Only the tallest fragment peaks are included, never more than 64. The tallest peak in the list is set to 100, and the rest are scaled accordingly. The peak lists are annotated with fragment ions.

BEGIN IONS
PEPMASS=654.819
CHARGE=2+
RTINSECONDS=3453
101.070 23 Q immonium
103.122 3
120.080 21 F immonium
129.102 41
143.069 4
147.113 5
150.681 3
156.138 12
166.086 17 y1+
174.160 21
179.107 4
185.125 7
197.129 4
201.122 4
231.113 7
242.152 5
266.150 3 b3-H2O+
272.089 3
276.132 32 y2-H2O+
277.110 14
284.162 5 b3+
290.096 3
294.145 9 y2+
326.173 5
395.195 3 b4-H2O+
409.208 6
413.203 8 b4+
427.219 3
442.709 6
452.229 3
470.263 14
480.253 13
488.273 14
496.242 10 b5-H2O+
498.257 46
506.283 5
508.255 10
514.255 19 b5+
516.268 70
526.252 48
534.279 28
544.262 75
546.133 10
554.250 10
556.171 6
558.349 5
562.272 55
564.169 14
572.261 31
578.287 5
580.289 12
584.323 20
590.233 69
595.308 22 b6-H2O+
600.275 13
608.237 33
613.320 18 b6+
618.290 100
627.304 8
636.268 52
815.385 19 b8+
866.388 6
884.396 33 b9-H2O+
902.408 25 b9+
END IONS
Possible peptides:
1. SPVETVSDSLQF (prob. 99%)
PTMs: none
Formula: C57H89N13O22
Monoisotopic mass: 1307.6245 Da
Cleavages seen: 8 of 11
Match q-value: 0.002
Protein match: Cell wall mannoprotein PST1 (PST1, Q12355)
Residues: 180-191
Taxon: Saccharomyces cerevisiae
Neutral mass: 1307.623 Da

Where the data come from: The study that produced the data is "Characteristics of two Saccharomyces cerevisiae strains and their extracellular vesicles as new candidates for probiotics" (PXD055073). Material from Saccharomyces cerevisiae was analysed. The study compares the probiotic properties of two Saccharomyces cerevisiae strains with a commercial probiotic yeast (S. boulardii) and characterises their extracellular vesicles. The vesicles were isolated by multistep filtration and their protein cargo was profiled by LC-MS/MS to find extracellular vesicle marker proteins. Proteins were cut into peptides with trypsin. The peptides were measured on Q Exactive.